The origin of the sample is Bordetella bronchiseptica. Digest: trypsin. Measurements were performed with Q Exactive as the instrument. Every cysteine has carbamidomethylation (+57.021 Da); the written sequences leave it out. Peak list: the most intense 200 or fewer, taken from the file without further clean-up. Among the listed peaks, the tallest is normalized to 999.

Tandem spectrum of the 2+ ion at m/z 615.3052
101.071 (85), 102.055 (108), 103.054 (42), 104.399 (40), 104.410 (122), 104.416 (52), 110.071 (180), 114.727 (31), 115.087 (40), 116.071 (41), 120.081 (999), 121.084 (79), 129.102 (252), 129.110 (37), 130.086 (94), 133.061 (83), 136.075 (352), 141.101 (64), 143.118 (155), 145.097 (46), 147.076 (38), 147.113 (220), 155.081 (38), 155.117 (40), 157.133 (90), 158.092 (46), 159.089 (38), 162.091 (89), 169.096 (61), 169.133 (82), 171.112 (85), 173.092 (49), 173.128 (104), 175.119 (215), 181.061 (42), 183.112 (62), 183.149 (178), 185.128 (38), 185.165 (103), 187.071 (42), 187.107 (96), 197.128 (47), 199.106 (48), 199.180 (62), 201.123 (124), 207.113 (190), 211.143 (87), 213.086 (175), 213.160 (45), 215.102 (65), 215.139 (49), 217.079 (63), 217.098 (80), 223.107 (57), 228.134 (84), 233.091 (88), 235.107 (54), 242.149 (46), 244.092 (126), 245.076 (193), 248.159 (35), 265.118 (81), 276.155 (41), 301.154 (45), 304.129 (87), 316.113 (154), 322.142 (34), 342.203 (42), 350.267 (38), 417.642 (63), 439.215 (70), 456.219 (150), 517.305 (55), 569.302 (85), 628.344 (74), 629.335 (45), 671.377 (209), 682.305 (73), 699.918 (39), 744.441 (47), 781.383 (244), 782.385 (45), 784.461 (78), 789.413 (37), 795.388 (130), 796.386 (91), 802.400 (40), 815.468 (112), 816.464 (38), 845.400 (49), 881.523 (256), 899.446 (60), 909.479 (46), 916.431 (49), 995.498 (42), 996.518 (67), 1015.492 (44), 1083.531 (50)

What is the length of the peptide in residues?
The peptide has 10 residues.

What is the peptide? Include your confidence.
FSSILNEYEK (prob. 0.99)

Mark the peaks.
102.055 = Imm-E, 120.081 = Imm-F, 121.084 = Imm-F isotope, 129.102 = y1-18, 130.086 = y1-17, 136.075 = Imm-Y, 147.113 = y1, 207.113 = a2, 217.098 = b2-18, 235.107 = b2, 276.155 = y2, 304.129 = b3-18, 322.142 = b3, 439.215 = y3, 682.305 = y5, 795.388 = y6, 796.386 = y6 isotope, 995.498 = y8

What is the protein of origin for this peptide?
Protein HflK (hflK, A0ABR4RBU8), residues 327 to 336.

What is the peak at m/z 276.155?
Identity of m/z 276.155: y2 - the last 2 residues (EK), charge 1+.